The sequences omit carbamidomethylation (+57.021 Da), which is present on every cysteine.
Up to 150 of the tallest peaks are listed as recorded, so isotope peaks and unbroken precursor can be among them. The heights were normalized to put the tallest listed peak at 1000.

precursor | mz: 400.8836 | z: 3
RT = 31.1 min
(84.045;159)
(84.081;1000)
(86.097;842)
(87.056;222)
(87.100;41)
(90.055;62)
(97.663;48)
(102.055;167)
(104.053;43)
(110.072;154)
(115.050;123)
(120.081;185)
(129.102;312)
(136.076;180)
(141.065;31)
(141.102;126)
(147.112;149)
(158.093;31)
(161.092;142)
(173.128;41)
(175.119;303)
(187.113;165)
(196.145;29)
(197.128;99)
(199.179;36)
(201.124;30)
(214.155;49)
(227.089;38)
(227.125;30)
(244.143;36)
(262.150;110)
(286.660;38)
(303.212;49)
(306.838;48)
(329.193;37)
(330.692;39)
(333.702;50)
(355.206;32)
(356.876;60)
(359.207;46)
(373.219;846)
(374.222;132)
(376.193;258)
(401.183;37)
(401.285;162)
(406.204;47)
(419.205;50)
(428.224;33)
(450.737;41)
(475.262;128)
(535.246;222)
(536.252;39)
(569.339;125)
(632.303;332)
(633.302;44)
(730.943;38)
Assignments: y1+ +R (175.119) | y3+ +PT (373.219) | y3++ (187.113) | y5+ +PV (569.339) | y6++ +P (333.702) | b2+ +K[GG]Y (406.204) | b3+ +E (535.246) | b4+ +P (632.303) | y1-NH3+ (158.093) | y3-H2O+ (355.206) | Imm-E-H2O (84.045) | Imm-E (102.055) | Imm-Y (136.076) | y3+ M+1 (374.222) | b3+ M+1 (536.252) | b4+ M+1 (633.302)
ID: K[GG]YEPPVPTR 99%
PTMs: a diglycine remnant of ubiquitin on K1 | Chemical formula: C54H85N15O16 | Precursor error: -0.7 ppm | Protein's organism: Mus musculus | Residues the ladder does not order: K1-Y2, P5-V6, P7-T8

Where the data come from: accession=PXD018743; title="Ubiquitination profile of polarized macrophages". Source species: Mus musculus. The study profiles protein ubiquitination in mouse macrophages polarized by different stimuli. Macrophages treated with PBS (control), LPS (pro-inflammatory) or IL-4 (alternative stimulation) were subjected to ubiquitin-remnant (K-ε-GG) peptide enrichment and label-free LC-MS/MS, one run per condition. The sample: material: macrophages; treatment: interleukin-4; extract: K-ε-GG ubiquitin remnant peptide enrichment. Proteolytic enzyme: trypsin. Instrument and fragmentation method: Q Exactive, HCD.